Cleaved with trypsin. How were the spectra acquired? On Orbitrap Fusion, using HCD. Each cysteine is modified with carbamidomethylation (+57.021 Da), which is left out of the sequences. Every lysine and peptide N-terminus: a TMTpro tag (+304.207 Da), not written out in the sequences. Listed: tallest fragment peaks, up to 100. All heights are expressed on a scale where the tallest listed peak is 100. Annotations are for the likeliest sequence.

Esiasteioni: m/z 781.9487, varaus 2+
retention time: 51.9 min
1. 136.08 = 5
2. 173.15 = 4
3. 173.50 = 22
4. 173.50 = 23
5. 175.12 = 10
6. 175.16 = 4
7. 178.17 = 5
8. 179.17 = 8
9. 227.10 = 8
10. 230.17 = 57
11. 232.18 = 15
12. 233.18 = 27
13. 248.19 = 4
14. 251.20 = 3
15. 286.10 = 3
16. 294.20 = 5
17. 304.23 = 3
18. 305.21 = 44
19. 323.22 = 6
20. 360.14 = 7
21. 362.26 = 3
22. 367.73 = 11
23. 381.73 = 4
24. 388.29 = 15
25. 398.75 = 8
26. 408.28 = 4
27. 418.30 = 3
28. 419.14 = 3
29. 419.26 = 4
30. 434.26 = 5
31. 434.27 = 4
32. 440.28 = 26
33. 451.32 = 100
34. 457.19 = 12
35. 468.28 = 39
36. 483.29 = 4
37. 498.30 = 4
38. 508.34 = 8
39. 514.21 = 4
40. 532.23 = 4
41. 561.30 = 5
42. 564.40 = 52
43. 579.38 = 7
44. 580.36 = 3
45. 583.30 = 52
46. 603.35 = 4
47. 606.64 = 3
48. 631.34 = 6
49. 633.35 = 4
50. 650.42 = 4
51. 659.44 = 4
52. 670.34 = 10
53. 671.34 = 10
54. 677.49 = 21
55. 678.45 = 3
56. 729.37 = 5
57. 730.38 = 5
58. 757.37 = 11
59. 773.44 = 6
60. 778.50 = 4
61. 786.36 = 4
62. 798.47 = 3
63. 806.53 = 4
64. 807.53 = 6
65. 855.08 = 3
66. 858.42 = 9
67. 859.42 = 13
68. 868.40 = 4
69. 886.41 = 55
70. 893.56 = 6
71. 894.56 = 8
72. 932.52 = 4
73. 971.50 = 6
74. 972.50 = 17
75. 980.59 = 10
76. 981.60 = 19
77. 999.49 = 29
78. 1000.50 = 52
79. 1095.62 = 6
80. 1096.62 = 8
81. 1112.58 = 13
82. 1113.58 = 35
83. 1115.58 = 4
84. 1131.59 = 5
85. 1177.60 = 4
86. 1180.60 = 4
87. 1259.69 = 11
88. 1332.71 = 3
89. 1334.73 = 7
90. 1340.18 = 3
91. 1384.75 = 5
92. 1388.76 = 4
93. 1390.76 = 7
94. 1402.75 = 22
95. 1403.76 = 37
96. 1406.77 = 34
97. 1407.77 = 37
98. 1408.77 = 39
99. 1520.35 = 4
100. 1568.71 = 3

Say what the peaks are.
- y1, 451.32
- b5, 886.41
- b2, 583.30
- y2, 564.40
- tag ion, 305.21
- b1, 468.28
- b6, 999.49
- a1, 440.28
- y3, 677.49
- b7, 1112.58
- b4, 757.37
- b3, 670.34
- y6, 980.59
- a5, 858.42
- y5, 893.56
- y7, 1095.62
- a6, 971.50
- Imm-Y, 136.08
- a4, 729.37
- b5-H2O, 868.40
- y4, 806.53
- int DSSE, 419.14

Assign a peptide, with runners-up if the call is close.
YDSSEILK
Match probability: 99%